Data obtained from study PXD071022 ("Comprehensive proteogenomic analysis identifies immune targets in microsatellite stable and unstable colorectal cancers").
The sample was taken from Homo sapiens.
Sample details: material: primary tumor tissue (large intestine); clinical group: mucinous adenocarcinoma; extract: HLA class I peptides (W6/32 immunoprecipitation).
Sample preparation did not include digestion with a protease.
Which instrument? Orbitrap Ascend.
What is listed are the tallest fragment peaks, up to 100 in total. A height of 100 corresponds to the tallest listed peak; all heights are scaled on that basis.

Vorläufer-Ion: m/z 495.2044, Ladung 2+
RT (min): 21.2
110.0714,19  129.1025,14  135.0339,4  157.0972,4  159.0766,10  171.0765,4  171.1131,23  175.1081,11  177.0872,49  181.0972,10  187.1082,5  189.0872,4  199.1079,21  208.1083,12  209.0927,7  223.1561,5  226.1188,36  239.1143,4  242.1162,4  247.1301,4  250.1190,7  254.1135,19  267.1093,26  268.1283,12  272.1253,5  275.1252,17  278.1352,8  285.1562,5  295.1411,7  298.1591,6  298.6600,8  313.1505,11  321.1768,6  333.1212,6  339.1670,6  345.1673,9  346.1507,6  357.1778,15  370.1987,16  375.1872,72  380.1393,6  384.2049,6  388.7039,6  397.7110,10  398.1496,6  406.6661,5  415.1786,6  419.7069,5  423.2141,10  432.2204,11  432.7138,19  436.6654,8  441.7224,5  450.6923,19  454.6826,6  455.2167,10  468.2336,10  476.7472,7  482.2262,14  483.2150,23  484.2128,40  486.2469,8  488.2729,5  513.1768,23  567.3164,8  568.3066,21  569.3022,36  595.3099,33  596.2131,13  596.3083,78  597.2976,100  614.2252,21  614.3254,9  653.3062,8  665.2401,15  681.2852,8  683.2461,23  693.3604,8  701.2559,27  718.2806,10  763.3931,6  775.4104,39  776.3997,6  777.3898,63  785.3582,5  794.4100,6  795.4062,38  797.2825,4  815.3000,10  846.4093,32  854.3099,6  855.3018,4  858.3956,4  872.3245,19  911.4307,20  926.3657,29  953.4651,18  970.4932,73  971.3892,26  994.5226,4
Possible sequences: {"HEMDTSNGV": "90%"}
PTMs: none
Formula: C38H60N12O17S
Theoretical neutral mass: 988.3920 Da
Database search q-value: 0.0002
Taxon: Homo sapiens
Observed mass: 988.394 Da
Stretches of unproven order: H1-E2
Marked peaks:
mz,ion
110.0714,imm H
157.0972,y2-H2O
175.1081,y2
239.1143,a2
267.1093,b2
272.1253,y3-NH3
380.1393,b3-H2O
398.1496,b3
436.6654,b8^2+
513.1768,b4
596.2131,b5-H2O
614.2252,b5
683.2461,b6-H2O
701.2559,b6
797.2825,b7-H2O
815.3000,b7
854.3099,b8-H2O
855.3018,b8-NH3
872.3245,b8